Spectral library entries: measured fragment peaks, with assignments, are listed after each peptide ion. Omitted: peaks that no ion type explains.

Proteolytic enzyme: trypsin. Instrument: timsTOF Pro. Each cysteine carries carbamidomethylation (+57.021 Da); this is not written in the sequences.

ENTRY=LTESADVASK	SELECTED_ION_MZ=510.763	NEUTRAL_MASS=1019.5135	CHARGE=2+
mz           Int.         assignment
======================================
216.136      8            y2-H2O
274.105      14           int. SAD
286.141      9            int. ADV
305.185      26           y3
357.178      8            int. ADVA
373.169      8            int. SADV
403.143      17           int. ESAD
404.249      41           y4
413.202      12           b4-H2O
519.280      24           y5
590.311      34           y6
677.349      70           y7
788.378      23           y8-H2O
806.387      100          y8
907.435      41           y9
//
Match probability: 0.99